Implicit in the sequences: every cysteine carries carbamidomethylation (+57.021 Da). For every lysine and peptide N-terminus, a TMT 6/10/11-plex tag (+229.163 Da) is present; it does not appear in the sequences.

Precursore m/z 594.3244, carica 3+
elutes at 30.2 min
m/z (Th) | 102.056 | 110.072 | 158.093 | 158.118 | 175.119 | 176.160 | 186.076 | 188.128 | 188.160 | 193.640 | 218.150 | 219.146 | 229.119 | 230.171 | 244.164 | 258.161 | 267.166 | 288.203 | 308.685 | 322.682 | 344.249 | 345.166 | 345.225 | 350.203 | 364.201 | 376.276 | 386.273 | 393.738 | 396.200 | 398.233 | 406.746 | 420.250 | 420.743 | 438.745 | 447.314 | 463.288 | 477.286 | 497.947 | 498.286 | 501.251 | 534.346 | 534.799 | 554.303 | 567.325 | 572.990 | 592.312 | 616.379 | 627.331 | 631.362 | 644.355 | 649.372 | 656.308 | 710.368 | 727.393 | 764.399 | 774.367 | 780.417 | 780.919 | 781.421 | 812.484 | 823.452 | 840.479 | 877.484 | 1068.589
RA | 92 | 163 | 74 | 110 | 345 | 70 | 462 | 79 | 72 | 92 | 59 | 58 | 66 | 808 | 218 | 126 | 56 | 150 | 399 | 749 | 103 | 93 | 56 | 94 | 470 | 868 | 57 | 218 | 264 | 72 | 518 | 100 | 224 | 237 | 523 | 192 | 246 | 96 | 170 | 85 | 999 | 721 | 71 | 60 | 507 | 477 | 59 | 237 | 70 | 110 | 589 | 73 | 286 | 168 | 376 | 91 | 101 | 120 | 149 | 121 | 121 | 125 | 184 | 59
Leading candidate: unknown
Observed mass: 1779.951 Da

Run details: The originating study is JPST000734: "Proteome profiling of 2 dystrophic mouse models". The specimen is from Mus musculus. Sample conditions: strain: C57BL/6 background; material: tibialis anterior muscle; health: mixed: healthy and Duchenne muscular dystrophy models; time: 16 weeks of age; multiplexed genotypes: wild type, mdx, mdx52 (3 mice each); fraction: IEF fraction 33. Digestion protease: trypsin. The instrument in this experiment was Q Exactive; ions were fragmented by HCD.